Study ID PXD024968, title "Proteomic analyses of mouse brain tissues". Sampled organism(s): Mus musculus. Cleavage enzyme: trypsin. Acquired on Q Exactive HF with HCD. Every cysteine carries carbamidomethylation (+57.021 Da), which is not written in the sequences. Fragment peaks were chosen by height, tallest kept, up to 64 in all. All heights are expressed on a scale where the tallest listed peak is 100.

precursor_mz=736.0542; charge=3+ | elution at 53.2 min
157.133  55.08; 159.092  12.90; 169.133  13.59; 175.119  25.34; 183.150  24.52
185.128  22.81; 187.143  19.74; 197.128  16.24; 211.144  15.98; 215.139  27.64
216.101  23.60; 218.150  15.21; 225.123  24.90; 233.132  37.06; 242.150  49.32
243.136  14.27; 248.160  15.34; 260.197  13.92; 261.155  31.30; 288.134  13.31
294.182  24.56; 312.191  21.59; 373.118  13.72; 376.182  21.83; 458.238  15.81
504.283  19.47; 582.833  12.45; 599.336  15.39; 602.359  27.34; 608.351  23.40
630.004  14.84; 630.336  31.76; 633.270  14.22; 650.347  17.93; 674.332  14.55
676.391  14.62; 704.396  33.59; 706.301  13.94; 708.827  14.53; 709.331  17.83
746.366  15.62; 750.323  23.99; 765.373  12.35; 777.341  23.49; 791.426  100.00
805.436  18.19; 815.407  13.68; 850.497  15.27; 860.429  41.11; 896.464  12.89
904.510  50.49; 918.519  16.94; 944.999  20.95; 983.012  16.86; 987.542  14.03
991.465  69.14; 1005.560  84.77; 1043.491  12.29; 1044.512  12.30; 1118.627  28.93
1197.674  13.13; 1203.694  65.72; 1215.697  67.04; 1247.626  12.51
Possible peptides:
1) LQGGKDFNMPLTISSLKDGGK [0.99]
Mods: none | Precursor mass error: -2.5 ppm | Backbone bonds with an ion: 10 of 20 | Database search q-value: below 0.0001 | Neutral mass: 2205.141 Da | Order not fixed by the main ion series: L1-Q2, G3-N8, P10-L11, S15-L16, G19-K21
Assigned peaks: internal PL-CO at 183.150, internal LT-CO at 187.143, internal LT-H2O at 197.128, internal PL at 211.144, internal LT at 215.139, b2-NH3 at 225.123, b2 at 242.150, y3 at 261.155, internal PLT-H2O at 294.182, internal PLT at 312.191, y4 at 376.182, y5 at 504.283, internal PLTISS at 599.336, y12^2 at 608.351, y7 at 704.396, y8 at 791.426, b8 at 860.429, y9 at 904.510, y19^2 at 983.012, y10-H2O at 987.542, b9 at 991.465, y10 at 1005.560, y12-H2O at 1197.674, y12 at 1215.697